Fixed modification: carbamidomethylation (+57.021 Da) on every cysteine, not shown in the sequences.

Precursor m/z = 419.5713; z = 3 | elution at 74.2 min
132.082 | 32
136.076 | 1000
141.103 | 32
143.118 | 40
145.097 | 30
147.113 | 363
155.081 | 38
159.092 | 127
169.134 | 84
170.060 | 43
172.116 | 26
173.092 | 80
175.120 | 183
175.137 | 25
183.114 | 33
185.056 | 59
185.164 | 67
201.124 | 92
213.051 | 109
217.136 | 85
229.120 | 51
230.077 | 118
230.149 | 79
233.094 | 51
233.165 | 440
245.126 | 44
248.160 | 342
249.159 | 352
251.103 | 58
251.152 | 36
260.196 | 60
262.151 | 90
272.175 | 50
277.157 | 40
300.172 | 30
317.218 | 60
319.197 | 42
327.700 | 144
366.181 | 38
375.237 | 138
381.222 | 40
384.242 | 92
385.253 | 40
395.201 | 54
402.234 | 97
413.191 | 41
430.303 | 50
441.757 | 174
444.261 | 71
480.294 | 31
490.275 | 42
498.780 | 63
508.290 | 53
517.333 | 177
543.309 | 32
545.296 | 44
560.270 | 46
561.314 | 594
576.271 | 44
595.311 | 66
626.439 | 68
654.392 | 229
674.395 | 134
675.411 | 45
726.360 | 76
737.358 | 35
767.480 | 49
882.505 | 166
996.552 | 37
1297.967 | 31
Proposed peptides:
1. FINDIHSLGLK: 99%
Molecular formula: C58H93N15O16 | Calculated monoisotopic mass: 1255.6925 Da | Mass error: -0.3 ppm | Explained intensity: 30% | Bond coverage: 9 of 10 | From protein: ABC-type transporter, periplasmic component (Rmet_3518, Q1LHI6) | Taxon: Cupriavidus metallidurans | Specificity: one end was not made by the enzyme | Stretches of unproven order: F1-I2
Identified fragments:
y1: 147.113
y2: 260.196
y3: 317.218
y4: 430.303
y5: 517.333
y6: 654.392
y6++: 327.700
y7: 767.480
y7++: 384.242
y8: 882.505
y8++: 441.757
y9: 996.552
y9++: 498.780
y7-H2O++: 375.237
a2: 233.165
int(HSLG): 395.201

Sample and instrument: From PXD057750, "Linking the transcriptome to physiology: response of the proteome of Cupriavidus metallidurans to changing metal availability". Species of origin: Cupriavidus metallidurans CH34. Experimental condition: medium: Tris-buffered mineral salt medium with sodium gluconate. The peptides come from proteins digested with trypsin. Fragmentation: HCD; instrument: Orbitrap Exploris 480.